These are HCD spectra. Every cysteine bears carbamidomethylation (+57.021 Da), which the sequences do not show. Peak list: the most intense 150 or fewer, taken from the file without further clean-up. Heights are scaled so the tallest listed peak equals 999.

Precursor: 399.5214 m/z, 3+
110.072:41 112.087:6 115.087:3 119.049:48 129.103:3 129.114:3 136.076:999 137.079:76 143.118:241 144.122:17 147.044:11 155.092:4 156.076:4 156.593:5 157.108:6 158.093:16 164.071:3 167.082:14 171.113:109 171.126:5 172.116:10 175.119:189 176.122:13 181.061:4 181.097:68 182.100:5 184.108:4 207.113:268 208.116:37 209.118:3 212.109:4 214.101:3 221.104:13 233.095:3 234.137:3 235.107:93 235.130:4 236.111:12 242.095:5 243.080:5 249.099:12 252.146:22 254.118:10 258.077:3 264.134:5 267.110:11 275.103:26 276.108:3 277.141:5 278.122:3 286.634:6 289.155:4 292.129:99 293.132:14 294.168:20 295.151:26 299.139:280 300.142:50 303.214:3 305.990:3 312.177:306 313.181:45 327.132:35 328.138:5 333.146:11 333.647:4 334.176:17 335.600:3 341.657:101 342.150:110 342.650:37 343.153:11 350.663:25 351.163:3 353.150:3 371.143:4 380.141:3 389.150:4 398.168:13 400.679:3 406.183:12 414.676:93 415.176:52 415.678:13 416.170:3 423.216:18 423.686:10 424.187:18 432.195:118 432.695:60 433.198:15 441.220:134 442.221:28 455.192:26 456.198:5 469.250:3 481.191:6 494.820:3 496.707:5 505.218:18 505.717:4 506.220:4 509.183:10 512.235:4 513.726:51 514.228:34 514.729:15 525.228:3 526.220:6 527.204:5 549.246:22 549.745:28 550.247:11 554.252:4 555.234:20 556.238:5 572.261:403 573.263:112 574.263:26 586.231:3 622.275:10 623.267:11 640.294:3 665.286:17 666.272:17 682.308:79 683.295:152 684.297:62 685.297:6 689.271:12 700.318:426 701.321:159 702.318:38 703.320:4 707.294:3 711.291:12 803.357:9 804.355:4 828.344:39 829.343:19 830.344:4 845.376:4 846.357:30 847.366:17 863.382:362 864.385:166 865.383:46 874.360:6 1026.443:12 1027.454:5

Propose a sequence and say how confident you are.
- VAYYQMEHR	0.99

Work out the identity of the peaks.
110.072 -> imm. H; 112.087 -> imm. R-17; 129.114 -> imm. R; 136.076 -> imm. Y; 137.079 -> imm. Y+i; 143.118 -> a2; 144.122 -> a2+i; 156.593 -> y2^2; 157.108 -> y1-18; 158.093 -> y1-17; 171.113 -> b2; 172.116 -> b2+i; 175.119 -> y1; 176.122 -> y1+i; 207.113 -> AY-28 internal; 208.116 -> AY-28 internal+i; 209.118 -> AY-28 internal+2i; 212.109 -> y3-18^2; 235.107 -> AY internal; 236.111 -> AY internal+i; 249.099 -> EH-18 internal; 264.134 -> YQ-28 internal; 267.110 -> EH internal; 278.122 -> y4-17^2; 286.634 -> y4^2; 292.129 -> YQ internal; 293.132 -> YQ internal+i; 294.168 -> y2-18; 295.151 -> y2-17; 299.139 -> YY-28 internal; 300.142 -> YY-28 internal+i; 312.177 -> y2; 313.181 -> y2+i; 327.132 -> YY internal; 328.138 -> YY internal+i; 334.176 -> b3; 341.657 -> y5-18^2; 342.150 -> y5-17^2; 342.650 -> y5-17^2+i; 343.153 -> y5-17^2+2i; 350.663 -> y5^2; 351.163 -> y5^2+i; 389.150 -> QME internal; 398.168 -> AYY internal; 423.686 -> y6-17^2; 432.195 -> y6^2; 432.695 -> y6^2+i; 433.198 -> y6^2+2i; 441.220 -> y3; 442.221 -> y3+i; 455.192 -> YYQ internal; 456.198 -> YYQ internal+i; 505.218 -> y7-17^2; 505.717 -> y7-17^2+i; 506.220 -> y7-17^2+2i; 513.726 -> y7^2; 514.228 -> y7^2+i; 514.729 -> y7^2+2i; 549.246 -> y8^2; 549.745 -> y8^2+i; 550.247 -> y8^2+2i; 554.252 -> y4-18; 555.234 -> y4-17; 556.238 -> y4-17+i; 572.261 -> y4; 573.263 -> y4+i; 574.263 -> y4+2i; 586.231 -> YYQM internal; 682.308 -> y5-18; 683.295 -> y5-17; 684.297 -> y5-17+i; 685.297 -> y5-17+2i; 700.318 -> y5; 701.321 -> y5+i; 845.376 -> y6-18; 846.357 -> y6-17; 847.366 -> y6-17+i; 863.382 -> y6; 864.385 -> y6+i; 865.383 -> y6+2i; 1026.443 -> y7; 1027.454 -> y7+i

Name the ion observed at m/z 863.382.
What appears at m/z 863.382 is y6, namely the last 6 residues (YQMEHR), charge 1+.

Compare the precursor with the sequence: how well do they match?
The computed m/z is 399.5221; the error is therefore -1.7 ppm.

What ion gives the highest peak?
m/z 136.076 is identified as imm. Y, representing the immonium ion of tyrosine.